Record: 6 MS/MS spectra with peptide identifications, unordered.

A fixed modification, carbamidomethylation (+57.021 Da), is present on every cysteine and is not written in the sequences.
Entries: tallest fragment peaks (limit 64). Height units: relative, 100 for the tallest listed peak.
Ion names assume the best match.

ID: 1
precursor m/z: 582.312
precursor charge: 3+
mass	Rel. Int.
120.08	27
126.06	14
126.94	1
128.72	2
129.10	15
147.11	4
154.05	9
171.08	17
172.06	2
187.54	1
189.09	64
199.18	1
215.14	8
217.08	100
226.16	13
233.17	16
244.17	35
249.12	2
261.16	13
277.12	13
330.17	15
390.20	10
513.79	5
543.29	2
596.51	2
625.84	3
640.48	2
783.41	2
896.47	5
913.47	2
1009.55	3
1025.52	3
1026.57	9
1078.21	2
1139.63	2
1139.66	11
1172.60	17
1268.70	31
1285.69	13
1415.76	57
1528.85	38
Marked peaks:
ion	m/z
y1+	147.11
y2+	244.17
y5+	543.29
y8+	913.47
y9+	1026.57
y9++	513.79
y10+	1139.66
y11+	1268.70
y12+	1415.76
y13+	1528.85
b2+	217.08
b3+	330.17
y1-H2O+	129.10
y2-H2O+	226.16
y8-NH3+	896.47
y9-NH3+	1009.55
y11-H2O++	625.84
a2+	189.09
internal LF-CO	233.17
internal FE-CO	249.12
internal LF	261.16
internal FE	277.12
internal ELF	390.20
immonium F	120.08
Ranked matches:
1) SELFEILDRVQGNPK | 99%
Theoretical neutral mass: 1743.9155 Da

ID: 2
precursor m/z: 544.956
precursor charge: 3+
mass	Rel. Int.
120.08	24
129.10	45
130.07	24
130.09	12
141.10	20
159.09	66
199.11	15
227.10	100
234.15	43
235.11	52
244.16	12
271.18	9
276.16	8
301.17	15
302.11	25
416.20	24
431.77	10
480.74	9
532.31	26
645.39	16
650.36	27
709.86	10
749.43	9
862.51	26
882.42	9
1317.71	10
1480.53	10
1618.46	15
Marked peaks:
ion	m/z
y2+	234.15
y6+	532.31
y7+	645.39
y13++	709.86
y1-H2O+	129.10
y1-NH3+	130.09
immonium W	159.09
Ranked matches:
1) LTNRMEGWLAGGISK | 90%
Theoretical neutral mass: 1631.8454 Da

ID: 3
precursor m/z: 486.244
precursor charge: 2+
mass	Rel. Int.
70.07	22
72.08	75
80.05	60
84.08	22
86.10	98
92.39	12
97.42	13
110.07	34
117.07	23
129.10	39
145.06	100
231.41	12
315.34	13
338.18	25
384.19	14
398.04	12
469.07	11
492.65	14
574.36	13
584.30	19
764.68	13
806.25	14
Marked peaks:
ion	m/z
y3+	384.19
y5+	584.30
b2+	145.06
a2+	117.07
internal SIH	338.18
immonium V	72.08
immonium L/I	86.10
immonium H	110.07
Ranked matches:
1) SGSGVSIHID | 90%
Theoretical neutral mass: 970.4720 Da

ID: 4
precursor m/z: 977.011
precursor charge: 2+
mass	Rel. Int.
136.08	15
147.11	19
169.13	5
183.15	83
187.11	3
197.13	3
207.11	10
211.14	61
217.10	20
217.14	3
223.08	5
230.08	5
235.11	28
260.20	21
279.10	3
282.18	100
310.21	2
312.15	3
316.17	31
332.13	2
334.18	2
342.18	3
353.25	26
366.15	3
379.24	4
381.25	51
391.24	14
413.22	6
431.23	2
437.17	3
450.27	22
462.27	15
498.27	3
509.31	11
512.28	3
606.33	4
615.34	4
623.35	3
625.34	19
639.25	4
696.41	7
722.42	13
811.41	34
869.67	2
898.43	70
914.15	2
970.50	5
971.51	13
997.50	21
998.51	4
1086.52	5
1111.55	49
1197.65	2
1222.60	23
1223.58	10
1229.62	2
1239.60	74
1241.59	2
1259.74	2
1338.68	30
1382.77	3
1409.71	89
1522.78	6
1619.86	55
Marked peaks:
ion	m/z
y1+	147.11
y2+	260.20
y3+	391.24
y4+	462.27
y5+	625.34
y7+	811.41
y8+	898.43
y9+	997.50
y10+	1111.55
y11+	1239.60
y12+	1338.68
y13+	1409.71
y14+	1522.78
y15+	1619.86
b2+	235.11
b3+	334.18
b4+	431.23
b6+	615.34
y11-NH3+	1222.60
b2-H2O+	217.10
b3-H2O+	316.17
b4-H2O+	413.22
b7-H2O+	696.41
a2+	207.11
internal VP-CO	169.13
internal PI-CO	183.15
internal SV	187.11
internal VP	197.13
internal PI	211.14
internal PIA	282.18
internal VPI	310.21
internal VQN	342.18
internal YAM	366.15
internal VPIA	381.25
internal SGEY	437.17
internal PIAVQ	509.31
internal PIAVQN	623.35
immonium Y	136.08
Ranked matches:
1) FSVPIAVQNVSGEYAMIK | 99%
Theoretical neutral mass: 1952.0077 Da

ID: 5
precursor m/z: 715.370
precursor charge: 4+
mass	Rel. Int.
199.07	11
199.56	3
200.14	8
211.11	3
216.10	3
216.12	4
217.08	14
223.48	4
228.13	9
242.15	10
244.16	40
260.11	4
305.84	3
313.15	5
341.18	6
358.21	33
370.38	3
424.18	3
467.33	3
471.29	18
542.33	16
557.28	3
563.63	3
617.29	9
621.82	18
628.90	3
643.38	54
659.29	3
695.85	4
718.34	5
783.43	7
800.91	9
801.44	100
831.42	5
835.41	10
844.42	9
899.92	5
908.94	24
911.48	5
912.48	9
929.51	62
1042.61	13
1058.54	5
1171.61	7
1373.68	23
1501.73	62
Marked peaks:
ion	m/z
y2+	244.16
y3+	358.21
y4+	471.29
y5+	542.33
y6+	643.38
y8+	801.44
y9+	929.51
b12++	621.82
b13+	1373.68
b14+	1501.73
b15++	800.91
b16++	844.42
b17++	908.94
y3-NH3+	341.18
y9-NH3+	912.48
b16-H2O++	835.41
internal DT-H2O	199.07
internal AK	200.14
internal QS	216.10
internal DT	217.08
internal VQ	228.13
internal IQ	242.15
internal MQ	260.11
Ranked matches:
1) IAKDTGKVQDDAMQVSEIQSATALNPK | 99%
Theoretical neutral mass: 2857.4491 Da

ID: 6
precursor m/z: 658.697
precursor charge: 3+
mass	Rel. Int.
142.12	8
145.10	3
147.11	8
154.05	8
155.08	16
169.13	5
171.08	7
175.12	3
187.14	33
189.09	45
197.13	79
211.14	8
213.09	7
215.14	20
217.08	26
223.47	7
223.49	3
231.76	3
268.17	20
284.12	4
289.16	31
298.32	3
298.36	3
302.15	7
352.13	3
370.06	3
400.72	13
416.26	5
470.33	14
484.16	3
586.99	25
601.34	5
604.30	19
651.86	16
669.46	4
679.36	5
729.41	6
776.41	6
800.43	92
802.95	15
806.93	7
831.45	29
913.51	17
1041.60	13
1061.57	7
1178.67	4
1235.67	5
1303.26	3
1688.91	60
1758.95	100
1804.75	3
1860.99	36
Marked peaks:
ion	m/z
y1+	175.12
y3+	289.16
y6+	604.30
y8+	800.43
y8++	400.72
y9+	913.51
y10+	1041.60
y11+	1178.67
y12+	1235.67
y16+	1688.91
y18+	1860.99
b2+	215.14
b10+	1061.57
b14++	729.41
b2-H2O+	197.13
b3-H2O+	268.17
a2+	187.14
internal IP	211.14
internal PD	213.09
internal APD	284.12
Ranked matches:
1) ITAPDIQGHKIPVSLDGGR | 99%
Theoretical neutral mass: 1973.0694 Da

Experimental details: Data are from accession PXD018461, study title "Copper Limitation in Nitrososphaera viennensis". The sample was taken from Nitrososphaera viennensis EN76. Proteolytic enzyme: trypsin. Instrument: Q Exactive Plus. Fragment peaks have been charge-reduced to 1+ wherever their charge could be determined.